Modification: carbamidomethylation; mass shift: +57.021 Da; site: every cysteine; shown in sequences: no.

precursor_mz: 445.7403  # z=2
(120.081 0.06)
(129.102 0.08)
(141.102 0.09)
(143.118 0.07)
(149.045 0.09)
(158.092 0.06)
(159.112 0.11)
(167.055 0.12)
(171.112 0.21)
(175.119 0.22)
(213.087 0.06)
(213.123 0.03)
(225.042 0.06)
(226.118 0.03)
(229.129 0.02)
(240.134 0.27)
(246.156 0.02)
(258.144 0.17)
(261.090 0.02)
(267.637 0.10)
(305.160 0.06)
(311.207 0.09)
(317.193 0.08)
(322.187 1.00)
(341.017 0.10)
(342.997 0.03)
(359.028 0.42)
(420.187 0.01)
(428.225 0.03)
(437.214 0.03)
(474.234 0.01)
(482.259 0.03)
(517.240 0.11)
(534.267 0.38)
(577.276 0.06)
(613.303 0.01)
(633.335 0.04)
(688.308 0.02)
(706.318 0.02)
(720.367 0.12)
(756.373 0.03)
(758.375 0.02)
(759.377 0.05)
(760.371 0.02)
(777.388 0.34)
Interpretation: LGSVPDFR
Posterior probability: 99%
Also possible: none found
Modified residues: none
Monoisotopic mass: 889.4658 Da
Mass error: +0.3 ppm
Intensity explained: 67%
Precursor neutral mass: 889.466 Da
Termini: one end was not made by the enzyme
Residues whose order the peaks leave open: none
Interpreted peaks: {"y1": 175.119, "y2": 322.187, "y3": 437.214, "y4": 534.267, "y4(2+)": 267.637, "y5": 633.335, "y6": 720.367, "y7": 777.388, "b2": 171.112, "b3": 258.144, "y1-NH3": 158.092, "y2-NH3": 305.160, "y3-NH3": 420.187, "y4-NH3": 517.240, "y7-H2O": 759.377, "b3-H2O": 240.134, "a2": 143.118, "int(PD)": 213.087, "Imm-F": 120.081}

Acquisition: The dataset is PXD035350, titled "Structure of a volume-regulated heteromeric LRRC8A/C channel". The study's record names Homo sapiens and Mus musculus. For digestion, trypsin was used. Data acquired on Orbitrap Exploris 480.